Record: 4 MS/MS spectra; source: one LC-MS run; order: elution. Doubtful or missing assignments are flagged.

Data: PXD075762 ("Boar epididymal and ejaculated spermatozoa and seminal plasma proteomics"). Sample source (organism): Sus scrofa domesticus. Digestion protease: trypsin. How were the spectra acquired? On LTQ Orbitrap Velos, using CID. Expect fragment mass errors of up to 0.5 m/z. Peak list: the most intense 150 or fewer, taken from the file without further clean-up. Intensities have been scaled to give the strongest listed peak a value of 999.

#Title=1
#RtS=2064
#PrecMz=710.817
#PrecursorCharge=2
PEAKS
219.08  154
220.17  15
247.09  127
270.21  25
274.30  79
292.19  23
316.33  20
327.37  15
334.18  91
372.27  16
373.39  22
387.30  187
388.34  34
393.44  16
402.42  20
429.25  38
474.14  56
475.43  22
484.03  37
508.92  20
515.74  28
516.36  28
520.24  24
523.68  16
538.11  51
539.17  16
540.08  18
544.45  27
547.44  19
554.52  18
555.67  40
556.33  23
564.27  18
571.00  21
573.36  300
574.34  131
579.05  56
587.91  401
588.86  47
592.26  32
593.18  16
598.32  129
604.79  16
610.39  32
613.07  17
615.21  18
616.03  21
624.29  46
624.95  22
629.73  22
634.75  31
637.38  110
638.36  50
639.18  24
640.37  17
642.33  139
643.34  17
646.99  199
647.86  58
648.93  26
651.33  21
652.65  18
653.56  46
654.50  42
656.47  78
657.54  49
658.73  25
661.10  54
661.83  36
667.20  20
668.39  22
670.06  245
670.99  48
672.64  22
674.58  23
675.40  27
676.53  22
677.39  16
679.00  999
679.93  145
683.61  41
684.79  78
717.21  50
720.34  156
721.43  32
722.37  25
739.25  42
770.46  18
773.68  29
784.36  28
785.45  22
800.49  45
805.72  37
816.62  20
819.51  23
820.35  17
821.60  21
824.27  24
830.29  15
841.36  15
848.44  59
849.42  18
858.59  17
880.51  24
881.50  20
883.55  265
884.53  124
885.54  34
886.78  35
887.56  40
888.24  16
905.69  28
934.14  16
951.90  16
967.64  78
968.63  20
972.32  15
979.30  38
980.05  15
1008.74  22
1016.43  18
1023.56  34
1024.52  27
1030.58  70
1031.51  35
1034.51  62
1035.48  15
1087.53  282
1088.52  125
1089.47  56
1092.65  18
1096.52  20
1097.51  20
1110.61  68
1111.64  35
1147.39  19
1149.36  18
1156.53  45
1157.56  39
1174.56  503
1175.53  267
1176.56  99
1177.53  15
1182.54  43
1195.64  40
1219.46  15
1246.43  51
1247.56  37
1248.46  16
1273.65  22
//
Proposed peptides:
#1 M[+15.9949]VSGM[+31.9898]YMGELVR (70%)
#2 M[+15.9949]VSGMYM[+31.9898]GELVR (20%)
Localization is not certain.
Neutral mass: 1419.619 Da
Identified fragments (best match): 219.08 a2, 247.09 b2, 274.30 y2, 334.18 b3, 387.30 y3, 388.34 y3 iso1, 516.36 y4, 556.33 y5-NH3, 573.36 y5, 574.34 y5 iso1, 587.91 y10(2+), 637.38 y11(2+), 717.21 b6, 1030.58 y8, 1031.51 y8 iso1, 1087.53 y9, 1088.52 y9 iso1, 1156.53 y10-H2O, 1174.56 y10, 1175.53 y10 iso1, 1273.65 y11

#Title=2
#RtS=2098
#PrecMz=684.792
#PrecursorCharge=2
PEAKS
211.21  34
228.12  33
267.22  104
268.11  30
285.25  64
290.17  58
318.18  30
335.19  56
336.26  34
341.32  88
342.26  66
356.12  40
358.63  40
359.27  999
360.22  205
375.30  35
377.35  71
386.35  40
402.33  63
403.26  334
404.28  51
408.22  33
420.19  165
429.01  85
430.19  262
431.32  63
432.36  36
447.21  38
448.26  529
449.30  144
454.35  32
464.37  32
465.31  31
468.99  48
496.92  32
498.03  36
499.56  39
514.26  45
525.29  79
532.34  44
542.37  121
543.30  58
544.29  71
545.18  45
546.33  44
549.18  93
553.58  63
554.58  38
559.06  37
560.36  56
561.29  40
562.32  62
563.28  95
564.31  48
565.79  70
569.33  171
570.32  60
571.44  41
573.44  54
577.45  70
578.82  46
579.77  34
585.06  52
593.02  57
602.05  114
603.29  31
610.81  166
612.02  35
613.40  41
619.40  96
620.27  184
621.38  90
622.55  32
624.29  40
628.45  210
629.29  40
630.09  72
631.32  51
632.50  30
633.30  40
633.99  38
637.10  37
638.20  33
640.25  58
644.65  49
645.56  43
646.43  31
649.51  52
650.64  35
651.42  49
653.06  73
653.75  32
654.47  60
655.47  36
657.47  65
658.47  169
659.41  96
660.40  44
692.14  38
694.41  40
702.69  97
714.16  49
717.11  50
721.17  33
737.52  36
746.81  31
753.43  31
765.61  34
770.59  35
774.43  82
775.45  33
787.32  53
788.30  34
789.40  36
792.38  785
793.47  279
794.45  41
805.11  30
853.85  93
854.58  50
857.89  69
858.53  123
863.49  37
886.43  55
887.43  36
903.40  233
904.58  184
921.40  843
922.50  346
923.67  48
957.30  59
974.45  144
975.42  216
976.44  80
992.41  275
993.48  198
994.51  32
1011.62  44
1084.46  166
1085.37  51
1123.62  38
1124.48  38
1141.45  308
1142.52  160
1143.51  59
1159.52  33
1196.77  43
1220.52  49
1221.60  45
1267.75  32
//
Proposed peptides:
#1 LNGYEDGGDAW[+15.9949]R (75%)
Neutral mass: 1367.569 Da
Identified fragments: 211.21 b2-NH3, 228.12 b2, 267.22 b3-H2O, 285.25 b3, 359.27 y2-H2O, 420.19 a4, 430.19 b4-H2O, 448.26 y3 or b4, 563.28 y4, 619.40 y11-H2O(2+), 620.27 y5, 621.38 y5 iso1, 628.45 y11(2+), 774.43 y7-H2O, 775.45 y7-H2O iso1, 792.38 y7, 793.47 y7 iso1, 903.40 b9-H2O or y8-H2O, 921.40 y8, 922.50 y8 iso1, 974.45 b10-H2O, 975.42 b10-NH3, 976.44 b10-NH3 iso1, 992.41 b10, 993.48 b10 iso1, 1084.46 y9, 1085.37 y9 iso1, 1124.48 y10-NH3, 1141.45 y10, 1142.52 y10 iso1

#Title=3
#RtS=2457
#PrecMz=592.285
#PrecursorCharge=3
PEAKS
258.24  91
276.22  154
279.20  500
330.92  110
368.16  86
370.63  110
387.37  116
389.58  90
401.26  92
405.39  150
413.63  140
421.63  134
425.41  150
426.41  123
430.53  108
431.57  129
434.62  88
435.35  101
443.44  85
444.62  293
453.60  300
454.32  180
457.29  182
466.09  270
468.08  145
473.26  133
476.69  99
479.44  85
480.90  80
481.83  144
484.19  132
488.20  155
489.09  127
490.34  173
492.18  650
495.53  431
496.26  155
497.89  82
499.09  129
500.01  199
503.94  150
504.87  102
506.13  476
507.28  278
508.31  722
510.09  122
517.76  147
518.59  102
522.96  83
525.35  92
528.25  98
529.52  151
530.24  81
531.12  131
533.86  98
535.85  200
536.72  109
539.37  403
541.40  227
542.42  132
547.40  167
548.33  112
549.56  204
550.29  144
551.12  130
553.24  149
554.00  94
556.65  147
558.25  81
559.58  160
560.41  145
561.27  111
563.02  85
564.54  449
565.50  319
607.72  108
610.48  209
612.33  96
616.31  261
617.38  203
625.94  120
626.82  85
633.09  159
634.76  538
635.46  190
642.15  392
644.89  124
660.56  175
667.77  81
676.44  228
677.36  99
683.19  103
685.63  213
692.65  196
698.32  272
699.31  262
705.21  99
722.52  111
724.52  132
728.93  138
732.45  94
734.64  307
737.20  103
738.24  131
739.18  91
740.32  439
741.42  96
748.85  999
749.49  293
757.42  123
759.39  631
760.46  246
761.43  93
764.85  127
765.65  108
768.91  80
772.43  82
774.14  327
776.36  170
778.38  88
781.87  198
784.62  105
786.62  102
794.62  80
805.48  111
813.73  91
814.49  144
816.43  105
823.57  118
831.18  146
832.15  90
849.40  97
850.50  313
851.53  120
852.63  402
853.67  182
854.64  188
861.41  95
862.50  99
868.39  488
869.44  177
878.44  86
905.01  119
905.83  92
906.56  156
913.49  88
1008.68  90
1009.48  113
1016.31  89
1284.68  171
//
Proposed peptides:
#1 KFETPGVM[+15.9949]QFTSEEK picked at isotope +1 (95%)
Neutral mass: 1773.833 Da (M+1 peak)
Identified fragments: 276.22 y2 or b2, 453.60 b8(2+), 488.20 b4-H2O, 492.18 y4, 506.13 b4, 508.31 y8(2+), 517.76 b9(2+), 634.76 y11(2+), 642.15 b11(2+), 740.32 y6, 741.42 y6 iso1, 759.39 b7, 760.46 b7 iso1, 814.49 b14(2+) or y14-H2O(2+), 823.57 y14(2+), 868.39 y7, 869.44 y7 iso1

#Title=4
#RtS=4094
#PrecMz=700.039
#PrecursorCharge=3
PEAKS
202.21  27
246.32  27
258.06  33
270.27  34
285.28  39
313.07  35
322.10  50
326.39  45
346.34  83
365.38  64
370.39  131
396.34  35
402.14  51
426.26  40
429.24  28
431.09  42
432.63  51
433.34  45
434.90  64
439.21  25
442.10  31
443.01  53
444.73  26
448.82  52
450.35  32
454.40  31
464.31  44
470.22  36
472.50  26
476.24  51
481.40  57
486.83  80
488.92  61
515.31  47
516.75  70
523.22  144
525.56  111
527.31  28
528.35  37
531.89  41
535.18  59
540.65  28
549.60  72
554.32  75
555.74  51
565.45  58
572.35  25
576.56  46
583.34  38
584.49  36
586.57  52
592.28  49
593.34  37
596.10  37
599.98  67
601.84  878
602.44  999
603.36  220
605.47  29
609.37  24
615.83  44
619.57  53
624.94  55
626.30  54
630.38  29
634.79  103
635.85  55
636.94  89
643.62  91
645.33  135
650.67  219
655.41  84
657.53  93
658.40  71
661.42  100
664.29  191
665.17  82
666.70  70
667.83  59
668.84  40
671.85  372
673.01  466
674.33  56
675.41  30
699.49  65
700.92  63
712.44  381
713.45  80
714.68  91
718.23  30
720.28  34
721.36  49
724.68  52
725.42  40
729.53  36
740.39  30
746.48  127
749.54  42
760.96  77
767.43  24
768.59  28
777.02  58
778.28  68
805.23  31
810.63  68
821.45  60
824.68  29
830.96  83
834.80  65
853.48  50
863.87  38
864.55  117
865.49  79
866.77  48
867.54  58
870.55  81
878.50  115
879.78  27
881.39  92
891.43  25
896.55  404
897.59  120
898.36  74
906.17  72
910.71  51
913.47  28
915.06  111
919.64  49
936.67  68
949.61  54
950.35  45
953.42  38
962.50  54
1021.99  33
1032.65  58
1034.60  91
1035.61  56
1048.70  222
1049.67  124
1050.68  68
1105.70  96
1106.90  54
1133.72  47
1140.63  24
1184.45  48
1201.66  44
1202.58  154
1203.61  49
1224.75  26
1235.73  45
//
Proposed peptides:
#1 LRPTPFPSPGPSPALAFW[+31.9898]K (80%)
Neutral mass: 2097.095 Da
Identified fragments: 270.27 b2, 583.34 y4, 601.84 y11(2+), 645.33 y12(2+), 657.53 b13-H2O(2+), 712.44 b6, 713.45 b6 iso1, 864.55 y7, 865.49 y7 iso1, 878.50 b8-H2O, 896.55 b8, 897.59 b8 iso1, 915.06 y17(2+), 1048.70 y9, 1049.67 y9 iso1, 1105.70 y10, 1106.90 y10 iso1, 1202.58 y11, 1203.61 y11 iso1